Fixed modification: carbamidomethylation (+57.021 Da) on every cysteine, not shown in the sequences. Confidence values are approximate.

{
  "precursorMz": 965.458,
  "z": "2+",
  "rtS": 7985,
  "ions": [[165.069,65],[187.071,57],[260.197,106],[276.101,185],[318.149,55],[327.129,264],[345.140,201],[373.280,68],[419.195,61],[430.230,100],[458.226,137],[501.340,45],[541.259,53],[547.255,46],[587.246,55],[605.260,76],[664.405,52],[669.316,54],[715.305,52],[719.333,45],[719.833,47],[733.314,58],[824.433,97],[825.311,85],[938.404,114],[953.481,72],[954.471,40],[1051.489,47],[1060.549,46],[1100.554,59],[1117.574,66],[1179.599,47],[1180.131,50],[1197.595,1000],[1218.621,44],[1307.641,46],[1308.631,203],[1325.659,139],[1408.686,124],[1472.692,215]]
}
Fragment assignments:
| m/z | ion |
|---|---|
| 187.071 | b2 |
| 260.197 | y2 |
| 276.101 | int. M[Oxidation]Q |
| 318.149 | int. GIM[Oxidation] |
| 327.129 | b4-H2O |
| 345.140 | b4 |
| 373.280 | y3 |
| 419.195 | int. TGIM[Oxidation] |
| 430.230 | a5 |
| 458.226 | b5 |
| 501.340 | y4 |
| 541.259 | b6-CH4SO |
| 587.246 | b6-H2O |
| 605.260 | b6 |
| 664.405 | y5 |
| 669.316 | b7-CH4SO |
| 715.305 | b7-H2O |
| 733.314 | b7 |
| 824.433 | y6 |
| 953.481 | y7 |
| 1100.554 | y8 |
| 1179.599 | y9-H2O |
| 1197.595 | y9 |
| 1307.641 | y10-H2O |
| 1308.631 | y10-NH3 |
| 1325.659 | y10 |
| 1408.686 | y11-CH4SO |
| 1472.692 | y11 |
Proposed peptide: DATGIM[Oxidation]QPFECYQIIK
How sure: 99%
Mods: oxidation on M6 | Calculated monoisotopic mass: 1928.9012 Da | Matched intensity: 84% | Cleavages seen: 12 of 15 | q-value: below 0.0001 | Source protein: Pyruvate carboxylase c-terminal domain (pycA, O67484) | Position in protein: 198-213 | Observed mass: 1928.901 Da | Stretches of unproven order: D1-A2, T3-G4, I15-K16

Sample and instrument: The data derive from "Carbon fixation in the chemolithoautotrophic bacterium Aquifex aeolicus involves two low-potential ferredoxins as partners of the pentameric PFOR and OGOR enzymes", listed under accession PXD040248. The sample was prepared from Aquifex aeolicus. The digestion used trypsin. Spectra from Q Exactive, fragmentation method HCD.